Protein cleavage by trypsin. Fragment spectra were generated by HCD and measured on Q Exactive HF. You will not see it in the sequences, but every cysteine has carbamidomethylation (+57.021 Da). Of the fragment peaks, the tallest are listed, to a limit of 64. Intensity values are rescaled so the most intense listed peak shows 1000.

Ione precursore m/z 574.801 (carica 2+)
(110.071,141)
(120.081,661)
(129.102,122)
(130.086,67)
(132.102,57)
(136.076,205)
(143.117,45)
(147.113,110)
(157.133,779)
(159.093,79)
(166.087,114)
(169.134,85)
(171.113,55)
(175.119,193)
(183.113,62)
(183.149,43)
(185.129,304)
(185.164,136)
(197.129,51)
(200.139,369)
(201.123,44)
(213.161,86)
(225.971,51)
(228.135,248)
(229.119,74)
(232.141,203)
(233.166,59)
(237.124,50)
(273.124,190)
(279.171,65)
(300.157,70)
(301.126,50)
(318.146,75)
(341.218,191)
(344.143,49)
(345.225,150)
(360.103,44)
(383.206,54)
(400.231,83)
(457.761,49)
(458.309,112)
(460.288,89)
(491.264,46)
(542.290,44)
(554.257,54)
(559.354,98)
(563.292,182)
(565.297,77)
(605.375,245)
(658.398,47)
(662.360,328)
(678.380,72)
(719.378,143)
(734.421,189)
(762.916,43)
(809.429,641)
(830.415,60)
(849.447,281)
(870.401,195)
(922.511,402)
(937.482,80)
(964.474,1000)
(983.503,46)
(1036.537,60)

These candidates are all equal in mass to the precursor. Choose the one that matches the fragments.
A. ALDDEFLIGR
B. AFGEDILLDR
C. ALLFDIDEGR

A fits best. Ion matches (b and y): 10 for A, 1 for B and 4 for C.

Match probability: 99%
Peaks accounted for: {"imm(F)": 120.081, "int. IG-CO": 143.117, "a2": 157.133, "int. IG": 171.113, "y1": 175.119, "b2": 185.129, "int. LD-CO": 201.123, "int. LD": 229.119, "y2": 232.141, "b3": 300.157, "int. LDD": 344.143, "y3": 345.225, "int. DDE": 360.103, "y4": 458.309, "y5": 605.375, "y6": 734.421, "y7": 849.447, "y8": 964.474}